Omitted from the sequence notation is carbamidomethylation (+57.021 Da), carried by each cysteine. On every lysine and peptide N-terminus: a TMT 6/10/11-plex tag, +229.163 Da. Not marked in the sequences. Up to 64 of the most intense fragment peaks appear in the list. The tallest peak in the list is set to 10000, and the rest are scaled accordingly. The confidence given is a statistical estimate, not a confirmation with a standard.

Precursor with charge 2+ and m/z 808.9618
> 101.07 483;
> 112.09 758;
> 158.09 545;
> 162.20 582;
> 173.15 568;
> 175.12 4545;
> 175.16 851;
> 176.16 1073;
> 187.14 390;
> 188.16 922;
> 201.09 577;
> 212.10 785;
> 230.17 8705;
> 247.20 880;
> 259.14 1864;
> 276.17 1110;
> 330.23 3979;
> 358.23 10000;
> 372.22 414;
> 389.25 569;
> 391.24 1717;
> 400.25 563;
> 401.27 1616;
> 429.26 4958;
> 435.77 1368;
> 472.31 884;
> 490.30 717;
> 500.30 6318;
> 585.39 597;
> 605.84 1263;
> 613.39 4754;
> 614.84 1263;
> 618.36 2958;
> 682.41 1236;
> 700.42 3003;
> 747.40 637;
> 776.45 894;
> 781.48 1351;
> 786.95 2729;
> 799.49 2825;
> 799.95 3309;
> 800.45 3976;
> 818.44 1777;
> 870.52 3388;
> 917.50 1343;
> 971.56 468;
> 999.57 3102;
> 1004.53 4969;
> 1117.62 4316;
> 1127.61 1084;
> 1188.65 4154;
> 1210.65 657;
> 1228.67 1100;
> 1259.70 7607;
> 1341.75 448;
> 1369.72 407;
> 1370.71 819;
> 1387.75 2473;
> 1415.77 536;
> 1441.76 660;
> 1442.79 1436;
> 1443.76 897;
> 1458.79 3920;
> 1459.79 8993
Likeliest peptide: QAALSVAEQTITR, 99%
Formula: C66[13C]4H122N19[15N]O23
Calculated monoisotopic mass: 1615.9096 Da
Explained intensity: 73%
Bond coverage: 12 of 12
Taxon: Gallus gallus
Assigned peaks:
> 101.07 483 [Q immonium];
> 112.09 758 [R-NH3 immonium];
> 158.09 545 [y1-NH3];
> 162.20 582 [?];
> 173.15 568 [?];
> 175.12 4545 [y1];
> 175.16 851 [?];
> 176.16 1073 [?];
> 187.14 390 [?];
> 188.16 922 [?];
> 201.09 577 [AE internal];
> 212.10 785 [?];
> 230.17 8705 [tag ion];
> 247.20 880 [?];
> 259.14 1864 [y2-NH3];
> 276.17 1110 [y2];
> 330.23 3979 [a1];
> 358.23 10000 [b1];
> 372.22 414 [y3-NH3];
> 389.25 569 [y3];
> 391.24 1717 [?];
> 400.25 563 [?];
> 401.27 1616 [a2];
> 429.26 4958 [b2];
> 435.77 1368 [?];
> 472.31 884 [a3];
> 490.30 717 [y4];
> 500.30 6318 [b3];
> 585.39 597 [a4];
> 605.84 1263 [?];
> 613.39 4754 [b4];
> 614.84 1263 [?];
> 618.36 2958 [y5];
> 682.41 1236 [b5-H2O];
> 700.42 3003 [b5];
> 747.40 637 [y6];
> 776.45 894 [?];
> 781.48 1351 [b6-H2O];
> 786.95 2729 [?];
> 799.49 2825 [b6];
> 799.95 3309 [precursor-H2O++];
> 800.45 3976 [precursor-NH3++];
> 818.44 1777 [y7];
> 870.52 3388 [b7];
> 917.50 1343 [y8];
> 971.56 468 [?];
> 999.57 3102 [b8];
> 1004.53 4969 [y9];
> 1117.62 4316 [y10];
> 1127.61 1084 [?];
> 1188.65 4154 [y11];
> 1210.65 657 [?];
> 1228.67 1100 [b10];
> 1259.70 7607 [y12];
> 1341.75 448 [b11];
> 1369.72 407 [?];
> 1370.71 819 [?];
> 1387.75 2473 [?];
> 1415.77 536 [?];
> 1441.76 660 [?];
> 1442.79 1436 [?];
> 1443.76 897 [?];
> 1458.79 3920 [?];
> 1459.79 8993 [?]

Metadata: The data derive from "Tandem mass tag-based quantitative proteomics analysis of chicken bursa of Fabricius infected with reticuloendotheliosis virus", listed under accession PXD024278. The material is from Gallus gallus. Sample conditions: strain: specific-pathogen-free chicken; material: bursa of Fabricius; fraction: 5. The digest was prepared with trypsin. Spectra were acquired by HCD fragmentation; the instrument was Q Exactive Plus.